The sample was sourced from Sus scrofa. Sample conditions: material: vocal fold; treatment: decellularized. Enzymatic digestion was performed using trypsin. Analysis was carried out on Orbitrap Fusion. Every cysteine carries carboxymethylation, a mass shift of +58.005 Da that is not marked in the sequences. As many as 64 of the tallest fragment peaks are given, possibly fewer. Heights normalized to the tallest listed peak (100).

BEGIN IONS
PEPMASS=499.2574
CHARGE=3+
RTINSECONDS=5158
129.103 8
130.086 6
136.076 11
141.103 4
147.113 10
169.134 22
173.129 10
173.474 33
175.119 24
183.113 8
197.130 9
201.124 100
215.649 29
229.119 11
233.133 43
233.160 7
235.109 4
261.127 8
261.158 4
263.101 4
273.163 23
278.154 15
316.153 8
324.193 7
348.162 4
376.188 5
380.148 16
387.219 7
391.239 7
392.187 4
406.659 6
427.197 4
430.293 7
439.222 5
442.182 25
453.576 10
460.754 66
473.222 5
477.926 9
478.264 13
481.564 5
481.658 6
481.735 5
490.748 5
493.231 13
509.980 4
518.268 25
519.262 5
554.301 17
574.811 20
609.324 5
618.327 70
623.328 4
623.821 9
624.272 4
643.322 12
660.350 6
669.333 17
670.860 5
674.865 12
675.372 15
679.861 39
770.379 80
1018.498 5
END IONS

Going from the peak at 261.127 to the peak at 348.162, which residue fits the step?
Gap 87.035: serine (S), residue mass 87.032.

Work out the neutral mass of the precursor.
1494.750 Da, obtained as 3 × (m/z − 1.00728).

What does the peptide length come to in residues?
It has 12 residues.

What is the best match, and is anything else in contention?
M[Oxidation]LSLDFLDDVRR
Reliability: high, 99%

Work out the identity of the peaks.
- y1, 175.12
- b2-CH4SO, 197.13
- y3²⁺, 215.65
- a2, 233.13
- b2, 261.13
- y4²⁺, 273.16
- int SLD, 316.15
- b3, 348.16
- int LDF, 376.19
- y6²⁺, 387.22
- y3, 430.29
- y7²⁺, 460.75
- precursor-CH4SO³⁺, 477.93
- precursor-CH4SO³⁺ isotope, 478.26
- y8²⁺, 518.27
- y9²⁺, 574.81
- y10-H2O²⁺, 609.32
- y10²⁺, 618.33
- y5-NH3, 643.32
- y5, 660.35
- y11²⁺, 674.87
- y11²⁺ isotope, 675.37
- y8-NH3, 1018.50